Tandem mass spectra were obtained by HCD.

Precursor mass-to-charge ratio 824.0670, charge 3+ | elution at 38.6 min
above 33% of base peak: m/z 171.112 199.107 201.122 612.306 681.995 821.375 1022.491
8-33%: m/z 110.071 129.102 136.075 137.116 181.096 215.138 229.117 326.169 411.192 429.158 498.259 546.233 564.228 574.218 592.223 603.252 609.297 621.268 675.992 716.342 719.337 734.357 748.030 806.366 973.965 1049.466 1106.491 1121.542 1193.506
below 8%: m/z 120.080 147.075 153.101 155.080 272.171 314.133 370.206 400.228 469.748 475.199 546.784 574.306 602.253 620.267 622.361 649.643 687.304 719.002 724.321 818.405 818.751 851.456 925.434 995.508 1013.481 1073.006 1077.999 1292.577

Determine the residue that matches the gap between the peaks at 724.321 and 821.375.
The distance between the peaks is 97.054, which fits the residue mass of proline (P), 97.053.

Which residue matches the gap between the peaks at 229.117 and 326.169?
A gap of 97.052 fits proline (P), residue mass 97.053.

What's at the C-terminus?
Arginine, written R.

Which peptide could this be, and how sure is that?
DLPTPPGEKKDVSGPMPDSYSPR (firm, 99%)

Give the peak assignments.
136.08 is Y immonium | 155.08 is int(PG) | 171.11 is int(PT-CO) | 181.10 is int(PT-H2O) | 199.11 is int(PT) | 201.12 is a2+ | 229.12 is b2+ | 272.17 is y2+ | 326.17 is b3+ | 411.19 is y7++ | 609.30 is y5+ | 724.32 is y6+ | 748.03 is y21+++ | 821.38 is y7+ | 925.43 is y17++ | 973.97 is y18++ | 1013.48 is y19-H2O++ | 1022.49 is y19++ | 1049.47 is y9+ | 1073.01 is y20++ | 1106.49 is y10+ | 1121.54 is y21++ | 1292.58 is y12+